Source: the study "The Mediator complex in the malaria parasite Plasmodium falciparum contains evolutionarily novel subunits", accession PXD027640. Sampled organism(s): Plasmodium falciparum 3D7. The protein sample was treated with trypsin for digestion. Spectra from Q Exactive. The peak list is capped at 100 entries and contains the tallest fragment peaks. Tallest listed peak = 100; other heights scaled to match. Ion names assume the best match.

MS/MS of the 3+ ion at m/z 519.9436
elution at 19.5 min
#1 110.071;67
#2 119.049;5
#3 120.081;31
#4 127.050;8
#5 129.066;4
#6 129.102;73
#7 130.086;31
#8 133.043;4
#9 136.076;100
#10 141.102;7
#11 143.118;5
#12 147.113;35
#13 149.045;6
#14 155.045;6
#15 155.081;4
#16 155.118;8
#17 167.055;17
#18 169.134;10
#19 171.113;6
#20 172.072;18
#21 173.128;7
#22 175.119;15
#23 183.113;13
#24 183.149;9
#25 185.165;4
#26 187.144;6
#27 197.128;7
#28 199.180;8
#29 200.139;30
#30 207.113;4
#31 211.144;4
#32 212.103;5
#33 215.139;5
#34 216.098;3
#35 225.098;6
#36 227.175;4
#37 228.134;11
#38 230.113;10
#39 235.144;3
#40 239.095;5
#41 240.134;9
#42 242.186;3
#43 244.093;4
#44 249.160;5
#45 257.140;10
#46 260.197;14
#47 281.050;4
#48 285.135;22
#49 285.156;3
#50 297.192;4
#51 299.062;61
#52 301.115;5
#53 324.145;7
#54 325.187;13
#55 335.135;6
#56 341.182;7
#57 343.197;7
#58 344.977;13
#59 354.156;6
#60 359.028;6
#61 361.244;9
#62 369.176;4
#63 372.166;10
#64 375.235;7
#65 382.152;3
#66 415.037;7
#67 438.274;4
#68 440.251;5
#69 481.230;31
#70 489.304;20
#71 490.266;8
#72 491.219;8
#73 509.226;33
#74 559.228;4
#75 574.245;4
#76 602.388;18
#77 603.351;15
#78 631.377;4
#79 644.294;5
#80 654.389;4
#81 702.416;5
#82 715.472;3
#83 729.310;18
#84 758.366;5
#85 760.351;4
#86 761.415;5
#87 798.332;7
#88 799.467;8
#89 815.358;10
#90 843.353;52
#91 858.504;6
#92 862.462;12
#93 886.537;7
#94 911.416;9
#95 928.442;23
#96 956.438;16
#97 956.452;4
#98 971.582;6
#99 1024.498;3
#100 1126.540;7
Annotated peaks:
- 110.07: imm. H
- 120.08: imm. F
- 129.07: internal GA
- 129.10: y1-H2O
- 130.09: y1-NH3
- 136.08: imm. Y
- 143.12: internal LG-CO
- 147.11: y1
- 171.11: internal LG
- 172.07: internal GN
- 187.14: internal TI-CO
- 197.13: internal TI-H2O
- 199.18: internal IL-CO
- 200.14: internal NI-CO
- 212.10: internal GAT-H2O
- 215.14: internal TI
- 225.10: internal SH
- 227.18: internal IL
- 228.13: internal NI
- 230.11: internal GAT
- 242.19: y2-H2O
- 257.14: a2
- 260.20: y2
- 285.14: b2
- 285.16: internal GNI
- 335.14: internal YGN
- 343.20: internal LGAT
- 354.16: b3-H2O
- 361.24: y3
- 372.17: b3
- 481.23: a4
- 489.30: y5
- 491.22: b4-H2O
- 509.23: b4
- 602.39: y6
- 715.47: y7
- 729.31: b6
- 815.36: a7
- 843.35: b7
- 886.54: y9
- 928.44: a8
- 956.44: b8
- 1126.54: b10
Suggested sequence: HFSHYGNILGATIK
Confidence: confident
Theoretical neutral mass: 1556.8100 Da | Precursor mass error: -0.6 ppm | Share of listed intensity explained: 65% | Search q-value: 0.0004 | Species: Plasmodium falciparum